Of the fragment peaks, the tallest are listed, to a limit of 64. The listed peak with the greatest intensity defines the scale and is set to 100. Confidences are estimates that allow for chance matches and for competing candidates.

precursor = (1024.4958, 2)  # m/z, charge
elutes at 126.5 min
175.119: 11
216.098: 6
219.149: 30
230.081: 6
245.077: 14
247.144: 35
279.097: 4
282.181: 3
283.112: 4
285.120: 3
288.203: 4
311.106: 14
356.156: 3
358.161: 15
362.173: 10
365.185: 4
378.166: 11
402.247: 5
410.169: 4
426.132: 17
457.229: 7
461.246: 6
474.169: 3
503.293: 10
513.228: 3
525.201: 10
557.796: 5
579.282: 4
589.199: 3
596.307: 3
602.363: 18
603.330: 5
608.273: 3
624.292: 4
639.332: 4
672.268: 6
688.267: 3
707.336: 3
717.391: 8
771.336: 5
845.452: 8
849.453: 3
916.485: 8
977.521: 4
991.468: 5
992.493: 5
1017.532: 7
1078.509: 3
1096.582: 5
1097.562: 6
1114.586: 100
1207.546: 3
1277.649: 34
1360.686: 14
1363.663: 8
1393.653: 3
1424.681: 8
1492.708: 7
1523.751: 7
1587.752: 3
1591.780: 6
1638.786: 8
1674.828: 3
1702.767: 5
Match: VFVDYM(ox)YPTAQDVTNIR
ID confidence: 99%
Mods: oxidation on M6; Molecular formula: C92H138N22O29S; Calculated monoisotopic mass: 2046.9721 Da; Precursor error: +2.4 ppm; Bonds covered: 15 of 16; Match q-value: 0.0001; Protein: Peptidase_M13_N domain-containing protein (nep-17, O45569); Protein positions: 1246-1262; Organism: Caenorhabditis elegans; Precursor neutral mass: 2046.977 Da; Residues the ladder does not order: V1-F2
Explained peaks:
175.119  y(1)
288.203  y(2)
402.247  y(3)
503.293  y(4)
602.363  y(5)
717.391  y(6)
845.452  y(7)
916.485  y(8)
1017.532  y(9)
1114.586  y(10)
557.796  y(10)(2+)
1277.649  y(11)
639.332  y(11)(2+)
1424.681  y(12)
1587.752  y(13)
1702.767  y(14)
247.144  b(2)
771.336  b(6)
1096.582  y(10)-H2O
1097.562  y(10)-NH3
1360.686  y(12)-CH4SO
1523.751  y(13)-CH4SO
1638.786  y(14)-CH4SO
707.336  b(6)-CH4SO
219.149  a(2)
992.493  parent-CH4SO(2+)
216.098  int(TN)
279.097  int(DY)
283.112  int(YM(ox)-CO)
311.106  int(YM(ox))
362.173  int(FVD)
378.166  int(VDY)
426.132  int(DYM(ox))
474.169  int(YM(ox)Y)
513.228  int(PTAQD)
525.201  int(VDYM(ox))
589.199  int(DYM(ox)Y)

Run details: Species in the dataset: Caenorhabditis elegans and Homo sapiens. Peptides were produced with trypsin as the protease. Spectra from Q Exactive HF, fragmentation method HCD.